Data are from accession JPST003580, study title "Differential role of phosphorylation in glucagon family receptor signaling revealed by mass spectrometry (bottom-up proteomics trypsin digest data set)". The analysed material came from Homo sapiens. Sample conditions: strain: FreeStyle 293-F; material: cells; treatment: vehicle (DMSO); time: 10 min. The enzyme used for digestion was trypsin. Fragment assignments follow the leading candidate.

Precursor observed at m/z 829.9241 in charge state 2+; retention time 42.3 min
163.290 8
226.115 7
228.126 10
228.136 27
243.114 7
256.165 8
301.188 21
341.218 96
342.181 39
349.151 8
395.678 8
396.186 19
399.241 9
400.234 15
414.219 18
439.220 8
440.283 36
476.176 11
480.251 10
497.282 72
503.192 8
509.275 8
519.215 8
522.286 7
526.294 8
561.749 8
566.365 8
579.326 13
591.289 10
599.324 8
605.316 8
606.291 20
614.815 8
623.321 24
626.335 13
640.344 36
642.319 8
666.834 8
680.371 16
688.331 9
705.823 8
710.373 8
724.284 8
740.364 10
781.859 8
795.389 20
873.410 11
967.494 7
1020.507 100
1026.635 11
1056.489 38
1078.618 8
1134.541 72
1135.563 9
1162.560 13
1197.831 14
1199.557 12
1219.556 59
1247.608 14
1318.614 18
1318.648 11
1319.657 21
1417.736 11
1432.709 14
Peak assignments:
ion	m/z
b2	228.136
b3	341.218
int. YGQ	349.151
y4	400.234
b4	440.283
y5-NH3	480.251
y5	497.282
int. QMNE	503.192
y6	626.335
y7	740.364
y10	1056.489
b10	1162.560
y11	1219.556
y12	1318.614
Match: [Carbamidomethyl]-VALVYGQMNEPPGAR
Chance of being right: 0.70
Lower-ranked matches: none found
Observed mass: 1657.834 Da